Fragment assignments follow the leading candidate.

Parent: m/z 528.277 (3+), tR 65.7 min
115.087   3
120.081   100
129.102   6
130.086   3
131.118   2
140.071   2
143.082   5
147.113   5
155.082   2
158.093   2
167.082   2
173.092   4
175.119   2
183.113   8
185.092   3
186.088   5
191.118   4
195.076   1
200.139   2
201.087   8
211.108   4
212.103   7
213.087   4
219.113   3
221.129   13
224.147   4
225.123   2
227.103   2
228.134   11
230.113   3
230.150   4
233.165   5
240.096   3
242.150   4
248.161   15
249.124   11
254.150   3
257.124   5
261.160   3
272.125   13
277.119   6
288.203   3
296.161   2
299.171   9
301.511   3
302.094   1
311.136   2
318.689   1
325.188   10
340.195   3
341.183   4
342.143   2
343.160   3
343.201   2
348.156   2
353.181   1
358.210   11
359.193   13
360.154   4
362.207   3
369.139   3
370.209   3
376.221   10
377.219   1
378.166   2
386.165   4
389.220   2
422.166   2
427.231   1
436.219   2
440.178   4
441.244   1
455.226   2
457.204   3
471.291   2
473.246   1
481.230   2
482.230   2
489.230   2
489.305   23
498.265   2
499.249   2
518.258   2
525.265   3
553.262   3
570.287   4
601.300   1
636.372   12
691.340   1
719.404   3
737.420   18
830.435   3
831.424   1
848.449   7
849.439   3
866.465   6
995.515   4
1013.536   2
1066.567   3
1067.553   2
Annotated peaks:
- 147.113: y(1)
- 248.161: y(2)
- 376.221: y(3)
- 489.305: y(4)
- 636.372: y(5)
- 318.689: y(5)^2+
- 737.420: y(6)
- 866.465: y(7)
- 1013.536: y(8)
- 228.134: b(2)
- 299.171: b(3)
- 370.209: b(4)
- 499.249: b(5)
- 570.287: b(6)
- 129.102: y(1)-H2O
- 130.086: y(1)-NH3
- 230.150: y(2)-H2O
- 358.210: y(3)-H2O
- 359.193: y(3)-NH3
- 471.291: y(4)-H2O
- 719.404: y(6)-H2O
- 848.449: y(7)-H2O
- 849.439: y(7)-NH3
- 995.515: y(8)-H2O
- 498.265: y(8)-H2O^2+
- 1066.567: y(9)-H2O
- 1067.553: y(9)-NH3
- 211.108: b(2)-NH3
- 353.181: b(4)-NH3
- 482.230: b(5)-NH3
- 553.262: b(6)-NH3
- 200.139: a(2)
- 115.087: int(AA-CO)
- 143.082: int(AA)
- 158.093: int(NA-CO)
- 173.092: int(AE-CO)
- 186.088: int(NA)
- 191.118: int(AF-CO)
- 201.087: int(AE)
- 212.103: int(QT-H2O)
- 219.113: int(AF)
- 221.129: int(TF-CO)
- 230.113: int(QT)
- 233.165: int(FL-CO)
- 242.150: int(LQ)
- 249.124: int(TF)
- 257.124: int(NAA)
- 261.160: int(FL)
- 272.125: int(AAE)
- 277.119: int(FE)
- 325.188: int(LQT-H2O)
- 343.160: int(AAEA)
- 343.201: int(LQT)
- 348.156: int(EAF)
- 360.154: int(FET-H2O)
- 362.207: int(TFL)
- 378.166: int(FET)
- 386.165: int(NAAE)
- 389.220: int(FLQ)
- 120.081: F immonium
Peptide call: LNAAEAFETFLQTK, confident, 99%
PTMs: none
Calculated mass: 1581.8039 Da
Bonds covered: 12 of 13
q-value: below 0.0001
Source protein: Multifunctional oxoglutarate decarboxylase/oxoglutarate dehydrogenase thiamine pyrophosphate-binding subunit/dihydrolipoyllysine-residue succinyltransferase subunit (OGH68_24680, A0ABY6IBF5)
Residues: 529-542
Residues whose order the peaks leave open: L1-N2

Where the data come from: The sample was sourced from Streptomyces peucetius subsp. caesius. Digestion: trypsin. Fragment spectra were generated by HCD and measured on Q Exactive HF.